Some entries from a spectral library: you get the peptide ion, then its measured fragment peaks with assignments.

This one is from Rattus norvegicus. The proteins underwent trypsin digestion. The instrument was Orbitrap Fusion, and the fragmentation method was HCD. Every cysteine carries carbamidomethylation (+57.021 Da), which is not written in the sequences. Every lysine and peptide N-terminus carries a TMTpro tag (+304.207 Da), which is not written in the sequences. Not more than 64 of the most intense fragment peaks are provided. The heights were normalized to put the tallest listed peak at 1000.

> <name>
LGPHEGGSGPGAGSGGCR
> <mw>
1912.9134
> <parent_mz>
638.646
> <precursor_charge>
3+
* 155.082|66 internal GP
* 158.093|31 y1-NH3
* 166.062|17
* 172.108|28
* 175.119|131 y1
* 207.124|73 internal PH-CO
* 225.557|104
* 230.171|40
* 235.120|65 internal PH
* 267.109|31 internal HE
* 274.130|46
* 292.141|17 internal GPH
* 295.104|14
* 305.215|90 whole tag
* 318.124|29 y2-NH3
* 332.217|36
* 333.225|42
* 340.721|15
* 341.223|405
* 346.215|15 b4-H2O^2
* 355.220|287 b4^2
* 375.146|31 y3-NH3
* 390.304|61 a1
* 392.247|36
* 405.744|33
* 409.184|15
* 409.684|25 y9^2
* 418.299|124 b1
* 419.741|146 b5^2
* 432.167|36 y4-NH3
* 448.252|96 b6^2
* 449.194|37 y4
* 474.318|37
* 475.321|1000 b2
* 476.763|76 b7^2
* 506.784|31
* 511.274|43 b8-H2O^2
* 519.199|15 y5-NH3
* 536.226|52 y5
* 539.785|30 b9-H2O^2
* 540.286|32 b9-H2O^2+i
* 548.790|16 b9^2
* 572.374|120 b3
* 574.353|46
* 576.221|18 y6-NH3
* 593.248|153 y6
* 604.250|15
* 661.274|15
* 664.285|94 y7
* 672.284|16
* 681.438|39 a4
* 709.432|44 b4
* 721.306|158 y8
* 801.331|36 y9-NH3
* 818.358|182 y9
* 858.354|16 y10-NH3
* 875.380|187 y10
* 962.414|78 y11
* 1019.435|96 y12
* 1058.444|30 y13-H2O
* 1076.456|298 y13
* 1187.486|47 y14-H2O
* 1205.499|146 y14
* 1342.554|29 y15
Probability: 0.99